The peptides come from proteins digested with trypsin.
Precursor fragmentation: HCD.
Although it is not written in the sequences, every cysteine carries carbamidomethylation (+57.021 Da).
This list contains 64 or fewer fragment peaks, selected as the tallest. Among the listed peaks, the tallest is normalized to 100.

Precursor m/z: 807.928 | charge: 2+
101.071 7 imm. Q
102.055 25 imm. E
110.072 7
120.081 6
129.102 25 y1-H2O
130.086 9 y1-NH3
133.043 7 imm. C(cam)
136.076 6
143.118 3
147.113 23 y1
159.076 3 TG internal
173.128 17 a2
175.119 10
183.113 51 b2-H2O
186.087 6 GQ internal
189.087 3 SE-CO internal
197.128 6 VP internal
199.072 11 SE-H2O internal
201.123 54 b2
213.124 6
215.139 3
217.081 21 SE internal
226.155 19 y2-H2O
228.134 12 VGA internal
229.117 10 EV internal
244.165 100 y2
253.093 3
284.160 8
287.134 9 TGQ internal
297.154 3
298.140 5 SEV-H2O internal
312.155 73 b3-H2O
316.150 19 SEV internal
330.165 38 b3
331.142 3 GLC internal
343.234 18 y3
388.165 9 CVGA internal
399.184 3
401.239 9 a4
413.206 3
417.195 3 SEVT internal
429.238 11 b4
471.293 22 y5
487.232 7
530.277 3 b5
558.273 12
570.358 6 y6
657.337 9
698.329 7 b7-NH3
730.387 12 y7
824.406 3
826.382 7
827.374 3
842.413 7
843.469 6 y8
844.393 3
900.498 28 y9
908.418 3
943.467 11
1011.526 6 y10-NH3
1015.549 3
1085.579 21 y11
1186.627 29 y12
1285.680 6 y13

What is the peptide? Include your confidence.
LSEVTGQGLCVGAVPK
Certainty: 99%

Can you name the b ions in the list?
b2, b3, b4 and b5.

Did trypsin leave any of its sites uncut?
It has none.